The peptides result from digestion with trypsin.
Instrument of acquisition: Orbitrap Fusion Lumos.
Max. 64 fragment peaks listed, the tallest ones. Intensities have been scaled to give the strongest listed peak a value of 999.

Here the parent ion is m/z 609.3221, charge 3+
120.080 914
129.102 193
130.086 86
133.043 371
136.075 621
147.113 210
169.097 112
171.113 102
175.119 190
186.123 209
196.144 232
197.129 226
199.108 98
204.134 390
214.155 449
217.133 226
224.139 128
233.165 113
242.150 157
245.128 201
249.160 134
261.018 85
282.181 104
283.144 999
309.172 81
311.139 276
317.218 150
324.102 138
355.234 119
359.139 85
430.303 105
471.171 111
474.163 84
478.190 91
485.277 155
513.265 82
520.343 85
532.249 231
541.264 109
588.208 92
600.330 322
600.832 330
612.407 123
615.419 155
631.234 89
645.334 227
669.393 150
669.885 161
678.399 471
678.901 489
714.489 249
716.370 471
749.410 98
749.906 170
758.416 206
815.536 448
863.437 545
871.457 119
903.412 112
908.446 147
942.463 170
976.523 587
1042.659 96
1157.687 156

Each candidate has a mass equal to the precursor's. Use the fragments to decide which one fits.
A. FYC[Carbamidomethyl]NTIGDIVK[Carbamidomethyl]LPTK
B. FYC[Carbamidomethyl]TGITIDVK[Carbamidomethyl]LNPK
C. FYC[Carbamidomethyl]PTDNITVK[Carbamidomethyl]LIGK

C, i.e. FYC[Carbamidomethyl]PTDNITVK[Carbamidomethyl]LIGK. Number of matched b and y ions: 5 for A, 5 for B and 13 for C.

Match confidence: very likely, 90%
Labelled peaks: 147.113 y1, 204.134 y2, 317.218 y3, 430.303 y4, 615.419 y5, 714.489 y6, 815.536 y7, 1042.659 y9, 1157.687 y10, 678.399 y12²⁺, 758.416 y13²⁺, 311.139 b2, 471.171 b3, 129.102 y1-H2O, 130.086 y1-NH3, 186.123 y2-H2O, 669.393 y12-H2O²⁺, 669.885 y12-NH3²⁺, 749.410 y13-H2O²⁺, 749.906 y13-NH3²⁺, 283.144 a2, 171.113 internal-IG, 199.108 internal-PT, 324.102 internal-YC[Carbamidomethyl], 359.139 internal-C[Carbamidomethyl]PT, 474.163 internal-C[Carbamidomethyl]PTD, 541.264 internal-PTDNI, 120.080 immonium F, 133.043 immonium C(cam), 136.075 immonium Y, 678.901 y12²⁺ iso1